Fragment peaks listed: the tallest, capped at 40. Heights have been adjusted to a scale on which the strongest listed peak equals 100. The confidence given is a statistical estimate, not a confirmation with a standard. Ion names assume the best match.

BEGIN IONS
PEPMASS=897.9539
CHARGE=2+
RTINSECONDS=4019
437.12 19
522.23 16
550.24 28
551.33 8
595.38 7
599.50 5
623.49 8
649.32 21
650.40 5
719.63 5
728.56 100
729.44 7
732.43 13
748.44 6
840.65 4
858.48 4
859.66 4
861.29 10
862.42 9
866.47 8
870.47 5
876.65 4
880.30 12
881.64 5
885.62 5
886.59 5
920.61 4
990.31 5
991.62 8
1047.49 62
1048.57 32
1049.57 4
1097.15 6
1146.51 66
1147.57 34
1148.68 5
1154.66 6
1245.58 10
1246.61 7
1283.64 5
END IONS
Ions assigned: 437.12 (b4); 522.23 (a5); 550.24 (b5); 551.33 (b5 isotope); 595.38 (y5); 623.49 (y11++); 649.32 (b6); 650.40 (b6 isotope); 728.56 (y13++); 732.43 (y6); 748.44 (b7); 861.29 (y7); 990.31 (y8); 1047.49 (y9); 1048.57 (y9 isotope); 1146.51 (y10); 1147.57 (y10 isotope); 1245.58 (y11); 1246.61 (y11 isotope)
Possible identities:
1. [Gln->pyro-Glu]-QLDPLVVGEEHYSVAR, 99%
Modifications: cyclisation to pyroglutamate on the N-terminus
Calculated monoisotopic mass: 1793.8948 Da
Share of listed intensity explained: 79%
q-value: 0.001
Neutral mass: 1793.893 Da

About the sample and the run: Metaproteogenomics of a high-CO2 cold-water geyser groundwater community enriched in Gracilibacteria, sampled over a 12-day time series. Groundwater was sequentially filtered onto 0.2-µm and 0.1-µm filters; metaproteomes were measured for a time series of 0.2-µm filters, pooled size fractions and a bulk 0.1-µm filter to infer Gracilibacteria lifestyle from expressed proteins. Sample conditions: organism: groundwater microbial community; material: filtered groundwater biomass; setting: high-CO2 cold-water geyser groundwater; extract: SDS protein extract, in-gel tryptic digest. The peptides come from proteins digested with trypsin. These are CID spectra acquired on LTQ Orbitrap Elite. The fragment scans are low resolution (about ±0.5 m/z).